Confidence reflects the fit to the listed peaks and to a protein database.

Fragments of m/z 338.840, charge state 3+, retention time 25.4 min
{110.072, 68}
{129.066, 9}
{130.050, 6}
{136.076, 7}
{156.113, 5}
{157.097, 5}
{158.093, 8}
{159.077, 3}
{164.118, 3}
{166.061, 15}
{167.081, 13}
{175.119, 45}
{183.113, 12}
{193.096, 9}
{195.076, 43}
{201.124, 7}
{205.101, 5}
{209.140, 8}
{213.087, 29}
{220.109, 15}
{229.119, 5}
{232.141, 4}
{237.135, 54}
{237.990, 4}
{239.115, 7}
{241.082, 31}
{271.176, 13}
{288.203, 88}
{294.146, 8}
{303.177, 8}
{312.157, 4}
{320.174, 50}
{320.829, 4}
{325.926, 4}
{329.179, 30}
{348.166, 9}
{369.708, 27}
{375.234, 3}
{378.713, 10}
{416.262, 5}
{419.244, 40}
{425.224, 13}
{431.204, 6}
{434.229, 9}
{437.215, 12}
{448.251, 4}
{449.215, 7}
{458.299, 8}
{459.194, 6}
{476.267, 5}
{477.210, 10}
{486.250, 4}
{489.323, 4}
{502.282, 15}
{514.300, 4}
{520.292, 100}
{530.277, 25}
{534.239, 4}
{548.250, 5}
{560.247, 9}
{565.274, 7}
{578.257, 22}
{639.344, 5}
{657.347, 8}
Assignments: 110.072 immonium H, 158.093 y1-NH3, 175.119 y1, 201.124 internal-EV-CO, 209.140 internal-VH-CO, 229.119 internal-EV, 237.135 internal-VH, 239.115 internal-HT, 241.082 b2-H2O, 271.176 y2-NH3, 288.203 y2, 320.174 y5-H2O^2+, 329.179 y5^2+, 369.708 y6-H2O^2+, 378.713 y6^2+, 419.244 y3, 434.229 y7-H2O^2+, 477.210 b4-H2O, 502.282 y4-H2O, 520.292 y4, 578.257 b5-H2O, 639.344 y5-H2O, 657.347 y5
Hits: {"EEVHTMLR": 0.99}
Bond coverage: 6 of 7
Organism: Homo sapiens
Observed mass: 1013.498 Da
Residues the ladder does not order: none

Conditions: The biological material was derived from Homo sapiens. The protease here was trypsin. The peptide ions were fragmented by HCD.